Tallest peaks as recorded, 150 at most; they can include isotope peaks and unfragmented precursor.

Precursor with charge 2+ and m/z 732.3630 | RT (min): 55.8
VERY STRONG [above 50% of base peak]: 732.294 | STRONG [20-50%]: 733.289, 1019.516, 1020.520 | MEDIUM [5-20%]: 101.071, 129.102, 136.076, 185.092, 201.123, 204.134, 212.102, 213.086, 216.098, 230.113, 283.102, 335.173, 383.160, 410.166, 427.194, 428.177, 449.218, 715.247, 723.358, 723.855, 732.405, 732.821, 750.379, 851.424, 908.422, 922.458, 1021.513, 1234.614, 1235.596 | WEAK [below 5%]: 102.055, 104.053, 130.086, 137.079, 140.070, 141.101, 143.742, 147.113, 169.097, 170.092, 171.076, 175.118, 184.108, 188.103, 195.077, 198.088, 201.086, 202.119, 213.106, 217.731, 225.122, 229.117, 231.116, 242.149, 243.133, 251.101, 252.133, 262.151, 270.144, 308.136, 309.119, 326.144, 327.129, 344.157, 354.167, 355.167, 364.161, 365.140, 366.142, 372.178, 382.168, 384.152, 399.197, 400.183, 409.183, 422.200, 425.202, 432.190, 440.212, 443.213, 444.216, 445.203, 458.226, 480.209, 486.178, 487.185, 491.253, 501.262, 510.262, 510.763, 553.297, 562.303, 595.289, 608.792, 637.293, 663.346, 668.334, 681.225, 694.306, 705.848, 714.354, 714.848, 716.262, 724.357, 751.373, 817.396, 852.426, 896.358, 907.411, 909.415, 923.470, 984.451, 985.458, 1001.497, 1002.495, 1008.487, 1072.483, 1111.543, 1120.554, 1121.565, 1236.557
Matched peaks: 147.113 y1 +K; 204.134 y2 +G; 335.173 y3 +M; 449.218 y4 +N; 562.303 y5 +I; 663.346 y6 +T; 750.379 y7 +S; 851.424 y8 +T; 922.458 y9 +A; 1019.516 y10 +P; 510.262 y10^2+; 1120.554 y11 +T; 1234.614 y12 +N; 668.334 y13^2+ +T; 230.113 b2 +QT; 344.157 b3 +N; 445.203 b4 +T; 714.354 b7 +PAT; 129.102 y1-18; 130.086 y1-17; 432.190 y4-17; 1001.497 y10-18; 1002.495 y10-17; 501.262 y10-18^2+; 608.792 y12-18^2+; 212.102 b2-18; 213.086 b2-17; 326.144 b3-18; 327.129 b3-17; 427.194 b4-18; 428.177 b4-17; 595.289 b6-18; 1111.543 b11-18; 101.071 a1; 202.119 a2; 723.358 prec-18^2+; 723.855 prec-17^2+; 141.101 int(PA-28); 169.097 int(PA); 188.103 int(TN-28); 198.088 int(TN-18); 216.098 int(TN); 252.133 int(TPA-18); 270.144 int(TPA); 458.226 int(PATST); 104.053 imm(M); 213.106 b2-18 13C; 231.116 b2 13C; 510.763 y10^2+ 13C; 724.357 prec-17^2+ 13C; 852.426 y8 13C; 923.470 y9 13C; 1020.520 y10 13C; 1121.565 y11 13C
Suggested sequence: QTNTPATSTINMGK
Confidence: 99%
PTMs: none | Molecular formula: C59H102N18O23S | Precursor mass error: +1.9 ppm | Matched intensity: 46% | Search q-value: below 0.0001

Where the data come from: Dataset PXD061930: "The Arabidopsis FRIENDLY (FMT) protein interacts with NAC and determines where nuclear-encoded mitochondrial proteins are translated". The origin of the sample is Arabidopsis thaliana. Conditions of this sample: material: seedlings; time: 8 days growth, 6 h biotin labelling; medium: liquid medium; extract: streptavidin-purified biotinylated proteins, on-bead trypsin digest. Cleavage enzyme: trypsin. Spectra were acquired on Q Exactive Plus.